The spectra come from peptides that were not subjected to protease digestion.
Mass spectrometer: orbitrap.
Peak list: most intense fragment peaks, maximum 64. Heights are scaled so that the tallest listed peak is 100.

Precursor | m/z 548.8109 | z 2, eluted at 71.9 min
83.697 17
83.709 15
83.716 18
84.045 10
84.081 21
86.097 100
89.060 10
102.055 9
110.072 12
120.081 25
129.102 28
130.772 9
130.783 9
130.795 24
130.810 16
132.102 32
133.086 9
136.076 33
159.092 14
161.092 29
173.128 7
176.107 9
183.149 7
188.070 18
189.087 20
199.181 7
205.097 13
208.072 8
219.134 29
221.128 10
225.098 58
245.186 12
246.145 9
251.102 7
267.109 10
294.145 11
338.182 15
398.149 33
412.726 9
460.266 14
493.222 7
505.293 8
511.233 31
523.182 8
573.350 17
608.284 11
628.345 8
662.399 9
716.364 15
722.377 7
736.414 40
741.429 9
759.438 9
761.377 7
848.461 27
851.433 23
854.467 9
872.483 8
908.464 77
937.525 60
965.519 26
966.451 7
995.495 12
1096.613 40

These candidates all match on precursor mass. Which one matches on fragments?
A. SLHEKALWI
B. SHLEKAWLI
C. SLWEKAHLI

Candidate B. b and y ions matched to peaks: 5 for A, 7 for B and 4 for C.

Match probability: 0.99
Matched peaks: 86.097 = Imm-L/I, 937.525 = a(8), 225.098 = b(2), 1096.613 = precursor, 132.102 = y(1), 965.519 = b(8), 84.081 = Imm-K-NH3, 338.182 = b(3), 159.092 = Imm-W, 245.186 = y(2), 110.072 = Imm-H, 84.045 = Imm-E-H2O, 102.055 = Imm-E, 759.438 = y(6), 741.429 = y(6)-H2O, 505.293 = y(8) 2+
Likely interfering peptide: TSGDYLRVW (2+, m/z 548.78): 189.087 = b(2), 205.097 = y(1), 460.266 = y(3), 573.350 = y(4), 736.414 = y(5), 908.464 = y(7), 995.495 = y(8)